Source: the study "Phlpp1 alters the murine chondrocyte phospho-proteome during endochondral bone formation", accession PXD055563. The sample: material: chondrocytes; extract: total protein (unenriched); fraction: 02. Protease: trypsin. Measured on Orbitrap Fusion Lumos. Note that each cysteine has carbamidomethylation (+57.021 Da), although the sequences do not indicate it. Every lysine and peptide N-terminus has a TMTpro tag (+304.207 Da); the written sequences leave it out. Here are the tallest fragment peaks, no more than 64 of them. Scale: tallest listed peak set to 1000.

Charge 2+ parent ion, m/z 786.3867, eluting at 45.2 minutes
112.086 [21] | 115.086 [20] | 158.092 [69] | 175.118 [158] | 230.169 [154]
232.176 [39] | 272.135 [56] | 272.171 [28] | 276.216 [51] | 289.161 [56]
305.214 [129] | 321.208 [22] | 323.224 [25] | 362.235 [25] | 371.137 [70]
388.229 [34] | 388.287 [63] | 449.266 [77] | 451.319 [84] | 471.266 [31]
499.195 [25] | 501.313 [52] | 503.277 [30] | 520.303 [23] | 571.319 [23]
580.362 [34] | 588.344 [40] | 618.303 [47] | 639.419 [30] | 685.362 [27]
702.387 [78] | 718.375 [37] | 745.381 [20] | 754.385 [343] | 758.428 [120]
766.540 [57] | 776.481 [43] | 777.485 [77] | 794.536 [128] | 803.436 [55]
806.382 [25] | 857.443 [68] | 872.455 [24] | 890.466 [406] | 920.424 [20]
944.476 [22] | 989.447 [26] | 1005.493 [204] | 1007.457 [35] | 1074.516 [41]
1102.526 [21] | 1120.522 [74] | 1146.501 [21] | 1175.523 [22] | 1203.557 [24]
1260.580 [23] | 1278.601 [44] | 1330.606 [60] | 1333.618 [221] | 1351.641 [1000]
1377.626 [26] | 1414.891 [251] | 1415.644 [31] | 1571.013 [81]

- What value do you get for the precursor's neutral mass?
  The neutral mass is 1570.759 Da, from (m/z − 1.00728) × 2.

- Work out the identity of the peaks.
  175.118 (y1 +R); 289.161 (y3 +GG); 388.229 (y4 +V); 501.313 (y5 +L); 588.344 (y6 +S); 702.387 (y7 +N); 803.436 (y8 +T); 890.466 (y9 +S); 1005.493 (y10 +D); 1120.522 (y11 +D); 158.092 (y1-NH3); 272.135 (y3-NH3); 571.319 (y6-NH3); 685.362 (y7-NH3); 872.455 (y9-H2O); 503.277 (b2-CH4SO); 618.303 (b3-CH4SO); 806.382 (b5-CH4SO); 920.424 (b6-CH4SO); 1007.457 (b7-CH4SO); 754.385 (precursor-CH4SO++); 112.086 (immonium R-NH3); 305.214 (intact tag)

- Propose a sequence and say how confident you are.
  M[+15.9949]DDSTNSLVGGR, probability 0.99

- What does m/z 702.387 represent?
  Identity of m/z 702.387: y7 - the last 7 residues (NSLVGGR), charge 1+.

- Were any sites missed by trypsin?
  Missed sites: 0.

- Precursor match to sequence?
  Expected m/z 786.3864; deviation +0.4 ppm.

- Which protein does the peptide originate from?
  Starch-binding domain-containing protein 1 (Stbd1, Q8C7E7), residues 217 to 228.